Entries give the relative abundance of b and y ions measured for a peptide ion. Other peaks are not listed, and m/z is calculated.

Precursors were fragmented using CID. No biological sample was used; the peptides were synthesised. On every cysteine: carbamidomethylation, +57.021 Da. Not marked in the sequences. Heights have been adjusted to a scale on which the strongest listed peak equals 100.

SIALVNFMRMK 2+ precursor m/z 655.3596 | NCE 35
201.1234   11 b2
272.1605   32 b3
278.1533   4 y2
385.2445   15 b4
413.7068   4 y6++
434.2544   13 y3
463.2410   7 y7++
484.3130   5 b5
516.7866   2 b9++
519.7830   31 y8++
555.3016   83 y9++
565.2949   19 y4
582.3068   2 b10++
598.3559   2 b6
611.8436   4 y10++
712.3633   23 y5
745.4243   3 b7
826.4062   100 y6
925.4747   67 y7
1032.5659   14 b9
1038.5587   15 y8
1109.5958   23 y9
1163.6063   11 b10

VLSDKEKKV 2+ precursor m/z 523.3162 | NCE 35
213.1598   19 b2
246.1812   16 y2
272.1605   1 b5++
300.1918   4 b3
316.2105   6 y5++
373.7240   4 y6++
374.2762   21 y3
400.7292   4 b7++
415.2187   26 b4
417.2400   32 y7++
464.7767   99 b8++
473.7820   100 y8++
503.3188   4 y4
543.3137   4 b5
631.4138   15 y5
672.3563   26 b6
746.4407   6 y6
800.4512   26 b7
833.4727   50 y7
928.5462   2 b8
946.5568   4 y8

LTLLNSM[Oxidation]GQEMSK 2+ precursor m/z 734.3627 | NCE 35
234.1448   11 y2
328.2231   17 b3
365.1853   17 y3
413.6753   22 y7++
441.3072   11 b4
457.1913   6 y8++
494.2279   17 y4
514.2128   6 y9++
555.3501   22 b5
570.7548   22 y10++
622.2865   22 y5
627.2969   89 y11++
642.3821   17 b6
677.8207   17 y12++
679.3079   56 y6
789.4175   11 b7
826.3433   33 y7
913.3754   56 y8
974.4976   17 b9
1027.4183   100 y9
1103.5402   17 b10
1140.5023   44 y10
1234.5806   17 b11
1253.5864   6 y11
1321.6127   17 b12

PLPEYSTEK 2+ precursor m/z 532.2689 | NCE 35
211.1441   19 b2
427.2005   26 y7++
483.7426   2 y8++
627.2985   1 y5
756.3410   1 y6
853.3938   100 y7

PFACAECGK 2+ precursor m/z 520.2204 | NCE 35
204.1343   2 y2
245.1284   24 b2
316.1656   12 b3
362.6413   1 y6++
364.1649   11 y3
471.6940   5 y8++
476.1962   9 b4
493.2075   8 y4
547.2333   3 b5
564.2446   13 y5
676.2759   7 b6
724.2753   30 y6
795.3124   100 y7
836.3066   3 b7
893.3281   2 b8
942.3808   20 y8

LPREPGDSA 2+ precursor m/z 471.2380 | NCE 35
177.0870   28 y2
211.1441   4 b2
248.6475   1 b4++
292.1139   5 y3
297.1739   2 b5++
325.6847   2 b6++
349.1354   2 y4
367.2452   5 b3
383.1981   60 b7++
414.6960   91 y8++
426.7141   100 b8++
446.1881   30 y5
496.2878   40 b4
575.2308   3 y6
593.3406   3 b5
650.3621   18 b6
731.3318   20 y7
765.3890   66 b7
828.3846   21 y8
852.4210   5 b8

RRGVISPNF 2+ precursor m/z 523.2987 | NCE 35
166.0863   3 y1
235.1533   1 b4++
280.1292   5 y2
291.6954   1 b5++
313.2095   6 b2
335.2114   6 b6++
377.1819   24 y3
383.7378   4 b7++
440.7592   100 b8++
464.2140   10 y4
469.2994   2 b4
582.3834   5 b5
733.3879   1 y7
889.4890   1 y8

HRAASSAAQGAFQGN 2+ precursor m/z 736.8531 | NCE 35
294.1673   8 b2
318.1408   7 y3
365.2044   2 b3
436.2415   11 b4
440.7228   3 b9++
465.2092   13 y4
469.2336   7 b10++
504.7521   25 b11++
523.2736   4 b5
536.2463   2 y5
578.2863   27 b12++
593.2678   13 y6
610.3056   4 b6
642.3156   100 b13++
668.3237   1 y14++
670.8264   73 b14++
681.3427   22 b7
721.3264   12 y7
752.3798   29 b8
792.3635   10 y8
863.4006   4 y9
880.4384   55 b9
937.4598   12 b10
950.4326   4 y10
1008.4969   52 b11
1037.4647   5 y11
1108.5018   1 y12
1155.5654   34 b12
1179.5389   7 y13
1335.6400   3 y14

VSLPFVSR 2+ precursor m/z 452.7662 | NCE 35
175.1190   2 y1
187.1077   6 b2
254.6475   1 y4++
262.1510   2 y2
300.1918   5 b3
303.1739   18 y5++
359.7159   41 y6++
361.2194   3 y3
508.2878   3 y4
605.3406   100 y5
643.3813   1 b6
718.4246   16 y6
805.4567   4 y7

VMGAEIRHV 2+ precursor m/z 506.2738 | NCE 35
231.1162   12 b2
255.1452   4 y2
288.1376   9 b3
327.1901   2 y5++
359.1747   5 b4
362.7086   2 y6++
391.2194   58 y7++
411.2463   14 y3
447.7343   29 b8++
456.7396   100 y8++
488.2173   12 b5
524.3303   22 y4
601.3014   2 b6
653.3729   23 y5
724.4100   6 y6
757.4025   8 b7
781.4315   86 y7
894.4614   4 b8
912.4720   5 y8